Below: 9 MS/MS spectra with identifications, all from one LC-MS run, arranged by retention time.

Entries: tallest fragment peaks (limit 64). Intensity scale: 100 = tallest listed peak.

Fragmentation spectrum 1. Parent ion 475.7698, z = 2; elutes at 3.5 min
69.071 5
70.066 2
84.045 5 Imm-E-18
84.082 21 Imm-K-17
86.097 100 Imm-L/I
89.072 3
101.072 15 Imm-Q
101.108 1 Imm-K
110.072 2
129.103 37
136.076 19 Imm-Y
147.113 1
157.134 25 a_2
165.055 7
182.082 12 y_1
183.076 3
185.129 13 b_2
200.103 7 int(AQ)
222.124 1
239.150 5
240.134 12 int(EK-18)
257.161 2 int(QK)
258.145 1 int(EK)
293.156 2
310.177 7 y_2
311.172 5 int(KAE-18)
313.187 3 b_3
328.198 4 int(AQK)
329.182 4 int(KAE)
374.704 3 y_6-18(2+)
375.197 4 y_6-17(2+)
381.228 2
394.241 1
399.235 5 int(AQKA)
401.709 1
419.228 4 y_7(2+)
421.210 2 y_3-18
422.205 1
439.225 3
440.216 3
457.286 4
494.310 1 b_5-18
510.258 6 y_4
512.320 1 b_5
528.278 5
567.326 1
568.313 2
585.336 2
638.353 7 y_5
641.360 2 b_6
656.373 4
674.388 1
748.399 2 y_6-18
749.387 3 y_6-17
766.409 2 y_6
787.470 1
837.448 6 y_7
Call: IAQKAEKY
Probability: 0.99
Matched intensity: 75%
Stretches of unproven order: none

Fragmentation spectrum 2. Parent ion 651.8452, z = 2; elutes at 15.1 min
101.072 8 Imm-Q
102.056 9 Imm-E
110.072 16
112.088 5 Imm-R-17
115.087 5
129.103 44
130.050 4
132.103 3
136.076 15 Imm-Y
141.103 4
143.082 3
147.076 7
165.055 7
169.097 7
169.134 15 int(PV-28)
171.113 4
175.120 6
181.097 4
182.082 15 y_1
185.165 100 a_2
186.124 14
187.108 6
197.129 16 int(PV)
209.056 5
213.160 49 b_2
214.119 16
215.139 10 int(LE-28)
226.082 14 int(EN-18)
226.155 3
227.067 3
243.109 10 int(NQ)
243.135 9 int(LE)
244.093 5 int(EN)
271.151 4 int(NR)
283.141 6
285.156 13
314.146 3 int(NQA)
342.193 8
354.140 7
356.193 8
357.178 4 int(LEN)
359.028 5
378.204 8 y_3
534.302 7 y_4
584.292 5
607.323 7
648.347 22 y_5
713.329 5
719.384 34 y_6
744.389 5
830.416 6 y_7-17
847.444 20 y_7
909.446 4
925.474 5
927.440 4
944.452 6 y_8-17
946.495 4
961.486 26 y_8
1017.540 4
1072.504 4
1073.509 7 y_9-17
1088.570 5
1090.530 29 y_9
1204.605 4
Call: VLENQANRPVY
Probability: 0.99
Matched intensity: 63%
Stretches of unproven order: V1-L2, P9-V10

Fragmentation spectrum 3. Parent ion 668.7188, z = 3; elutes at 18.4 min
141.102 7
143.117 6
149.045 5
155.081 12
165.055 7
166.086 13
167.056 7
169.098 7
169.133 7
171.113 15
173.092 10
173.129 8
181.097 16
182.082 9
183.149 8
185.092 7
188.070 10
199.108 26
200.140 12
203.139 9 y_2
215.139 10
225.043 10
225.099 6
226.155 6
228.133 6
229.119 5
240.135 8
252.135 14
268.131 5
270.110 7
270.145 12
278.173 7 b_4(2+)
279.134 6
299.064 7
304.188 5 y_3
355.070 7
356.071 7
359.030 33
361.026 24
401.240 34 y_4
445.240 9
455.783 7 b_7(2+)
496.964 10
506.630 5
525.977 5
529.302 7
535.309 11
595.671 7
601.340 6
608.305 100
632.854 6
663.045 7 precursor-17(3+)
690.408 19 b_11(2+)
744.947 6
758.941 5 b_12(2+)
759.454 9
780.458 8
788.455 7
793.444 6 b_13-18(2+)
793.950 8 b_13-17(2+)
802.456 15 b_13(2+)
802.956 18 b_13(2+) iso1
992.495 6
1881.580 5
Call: RRIEVQKEIVQHSPTAL
Probability: 0.90
Matched intensity: 20%
Stretches of unproven order: R1-E4, V5-K7, E8-Q11, A16-L17

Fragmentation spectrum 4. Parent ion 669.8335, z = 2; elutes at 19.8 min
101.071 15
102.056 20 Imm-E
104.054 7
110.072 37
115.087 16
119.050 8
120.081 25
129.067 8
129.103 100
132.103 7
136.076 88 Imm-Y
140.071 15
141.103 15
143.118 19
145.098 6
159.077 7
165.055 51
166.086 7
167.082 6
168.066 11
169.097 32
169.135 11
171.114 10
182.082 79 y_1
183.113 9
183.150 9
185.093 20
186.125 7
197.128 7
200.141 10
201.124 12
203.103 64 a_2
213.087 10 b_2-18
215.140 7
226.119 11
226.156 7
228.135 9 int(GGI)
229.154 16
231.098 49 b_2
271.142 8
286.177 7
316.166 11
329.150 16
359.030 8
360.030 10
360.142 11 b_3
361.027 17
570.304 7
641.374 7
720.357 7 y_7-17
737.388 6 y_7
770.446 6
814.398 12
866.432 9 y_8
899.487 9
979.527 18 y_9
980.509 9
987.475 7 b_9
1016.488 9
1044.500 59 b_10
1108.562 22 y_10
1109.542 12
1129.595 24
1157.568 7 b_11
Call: TEELERTAGGIY
Probability: 0.99
Matched intensity: 40%
Stretches of unproven order: T1-E2, R6-G9

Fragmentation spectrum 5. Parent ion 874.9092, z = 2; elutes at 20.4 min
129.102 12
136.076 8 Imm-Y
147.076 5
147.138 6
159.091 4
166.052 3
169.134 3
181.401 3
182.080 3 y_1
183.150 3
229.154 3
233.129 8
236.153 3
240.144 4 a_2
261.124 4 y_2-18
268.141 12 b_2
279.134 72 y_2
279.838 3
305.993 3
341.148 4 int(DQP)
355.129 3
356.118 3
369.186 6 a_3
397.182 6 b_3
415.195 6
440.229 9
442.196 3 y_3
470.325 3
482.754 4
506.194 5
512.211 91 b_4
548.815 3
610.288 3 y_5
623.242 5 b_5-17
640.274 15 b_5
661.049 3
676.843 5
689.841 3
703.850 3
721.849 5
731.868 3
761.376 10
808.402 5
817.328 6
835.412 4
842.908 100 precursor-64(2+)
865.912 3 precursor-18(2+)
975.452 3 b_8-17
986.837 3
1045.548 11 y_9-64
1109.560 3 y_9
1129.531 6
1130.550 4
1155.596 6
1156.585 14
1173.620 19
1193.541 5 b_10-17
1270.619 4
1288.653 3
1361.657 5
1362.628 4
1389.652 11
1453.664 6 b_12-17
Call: (pyro)-QREDQPVRM(ox)APYPY
Probability: 0.99
Matched intensity: 63%
Stretches of unproven order: Q1-R2, P6-M9, A10-P11

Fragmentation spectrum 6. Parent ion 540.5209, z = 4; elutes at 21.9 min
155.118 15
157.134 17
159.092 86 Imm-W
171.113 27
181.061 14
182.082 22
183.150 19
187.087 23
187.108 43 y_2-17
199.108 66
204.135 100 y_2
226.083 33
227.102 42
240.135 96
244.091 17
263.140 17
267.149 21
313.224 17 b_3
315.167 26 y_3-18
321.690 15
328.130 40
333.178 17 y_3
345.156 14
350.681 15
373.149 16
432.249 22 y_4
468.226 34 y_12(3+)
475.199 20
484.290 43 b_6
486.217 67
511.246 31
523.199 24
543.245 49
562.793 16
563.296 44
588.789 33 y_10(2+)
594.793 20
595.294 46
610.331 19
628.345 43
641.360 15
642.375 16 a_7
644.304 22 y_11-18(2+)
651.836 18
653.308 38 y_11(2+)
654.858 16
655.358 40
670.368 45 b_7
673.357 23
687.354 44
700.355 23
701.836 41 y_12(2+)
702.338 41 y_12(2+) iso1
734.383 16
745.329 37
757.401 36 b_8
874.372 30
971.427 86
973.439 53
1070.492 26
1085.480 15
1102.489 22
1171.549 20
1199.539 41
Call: KALGGGWSPEMDRVQDVEKG
Probability: 0.90
Matched intensity: 31%
Stretches of unproven order: K1-L3, M11-D16, K19-G20

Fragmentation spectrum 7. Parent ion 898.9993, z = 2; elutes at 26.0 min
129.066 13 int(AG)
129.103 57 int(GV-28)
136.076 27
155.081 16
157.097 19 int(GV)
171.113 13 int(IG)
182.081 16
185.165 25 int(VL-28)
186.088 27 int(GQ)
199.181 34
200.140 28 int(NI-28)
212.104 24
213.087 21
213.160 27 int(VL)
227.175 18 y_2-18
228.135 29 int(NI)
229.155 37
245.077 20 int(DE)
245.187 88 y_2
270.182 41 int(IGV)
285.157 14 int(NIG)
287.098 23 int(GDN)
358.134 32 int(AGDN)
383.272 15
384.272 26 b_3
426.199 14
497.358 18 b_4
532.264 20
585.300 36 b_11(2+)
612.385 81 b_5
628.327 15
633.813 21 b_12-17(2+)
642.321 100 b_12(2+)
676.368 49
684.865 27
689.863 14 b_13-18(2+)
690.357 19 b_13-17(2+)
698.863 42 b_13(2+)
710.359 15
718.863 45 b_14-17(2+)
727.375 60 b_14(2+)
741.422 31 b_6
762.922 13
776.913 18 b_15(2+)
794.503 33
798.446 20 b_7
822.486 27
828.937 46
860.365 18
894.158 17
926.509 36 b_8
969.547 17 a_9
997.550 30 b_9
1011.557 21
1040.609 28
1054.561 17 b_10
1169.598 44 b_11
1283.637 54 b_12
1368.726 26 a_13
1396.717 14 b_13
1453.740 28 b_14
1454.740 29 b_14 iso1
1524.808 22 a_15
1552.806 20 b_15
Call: RKVLDEGQAGDNIGVLL
Probability: 0.99
Matched intensity: 72%
Stretches of unproven order: R1-V3

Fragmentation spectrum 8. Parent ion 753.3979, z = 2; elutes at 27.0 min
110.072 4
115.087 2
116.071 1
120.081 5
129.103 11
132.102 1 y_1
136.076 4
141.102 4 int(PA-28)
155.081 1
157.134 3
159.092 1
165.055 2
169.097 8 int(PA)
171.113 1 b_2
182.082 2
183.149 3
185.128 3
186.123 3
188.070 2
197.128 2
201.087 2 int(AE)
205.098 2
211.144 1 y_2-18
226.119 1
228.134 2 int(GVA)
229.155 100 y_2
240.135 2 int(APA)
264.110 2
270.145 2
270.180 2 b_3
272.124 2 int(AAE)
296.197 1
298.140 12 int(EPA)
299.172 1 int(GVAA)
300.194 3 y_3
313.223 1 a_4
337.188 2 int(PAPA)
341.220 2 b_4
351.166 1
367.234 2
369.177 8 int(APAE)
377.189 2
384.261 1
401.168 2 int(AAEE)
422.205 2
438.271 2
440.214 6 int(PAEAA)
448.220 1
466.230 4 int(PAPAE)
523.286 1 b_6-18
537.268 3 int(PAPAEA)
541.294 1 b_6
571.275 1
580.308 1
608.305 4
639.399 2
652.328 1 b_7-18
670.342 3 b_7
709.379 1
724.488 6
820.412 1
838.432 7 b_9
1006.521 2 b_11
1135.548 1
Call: LGVAAEEPAPAEAAPL
Probability: 0.99
Matched intensity: 68%
Stretches of unproven order: L1-G2, A5-E6, P8-A9, P10-A11, E12-A13

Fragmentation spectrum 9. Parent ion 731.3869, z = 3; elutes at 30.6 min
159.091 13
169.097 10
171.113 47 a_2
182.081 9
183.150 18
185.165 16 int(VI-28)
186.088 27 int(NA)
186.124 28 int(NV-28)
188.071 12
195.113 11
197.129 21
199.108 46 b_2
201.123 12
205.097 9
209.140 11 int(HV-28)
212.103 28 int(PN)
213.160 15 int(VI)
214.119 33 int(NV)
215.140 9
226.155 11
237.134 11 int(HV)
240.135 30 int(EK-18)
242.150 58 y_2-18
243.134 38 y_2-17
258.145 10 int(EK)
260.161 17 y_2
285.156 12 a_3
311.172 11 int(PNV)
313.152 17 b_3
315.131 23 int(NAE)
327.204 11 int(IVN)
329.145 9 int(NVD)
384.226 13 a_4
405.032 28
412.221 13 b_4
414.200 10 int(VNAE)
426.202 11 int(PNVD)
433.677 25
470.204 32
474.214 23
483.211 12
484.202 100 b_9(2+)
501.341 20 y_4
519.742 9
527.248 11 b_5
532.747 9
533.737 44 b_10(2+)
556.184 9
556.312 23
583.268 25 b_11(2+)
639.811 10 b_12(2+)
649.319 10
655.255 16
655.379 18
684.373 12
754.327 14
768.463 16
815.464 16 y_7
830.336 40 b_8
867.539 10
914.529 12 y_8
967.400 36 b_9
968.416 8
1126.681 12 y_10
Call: TPNVDMGDHVVIVNAEKIQL
Probability: 0.95
Matched intensity: 68%
Stretches of unproven order: T1-P2, M6-D8, N14-E16, K17-I18, Q19-L20

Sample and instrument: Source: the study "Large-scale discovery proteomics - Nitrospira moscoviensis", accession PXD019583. Origin (species): Nitrospira moscoviensis. Experimental condition: strain: M-1; genome: NZ_CP011801.1; material: cells; medium: NOB mineral salts medium with nitrite; setting: membrane bioreactor, steady state; extract: membrane protein fraction (DDM solubilised). Protease: chymotrypsin. Instrument = Q Exactive.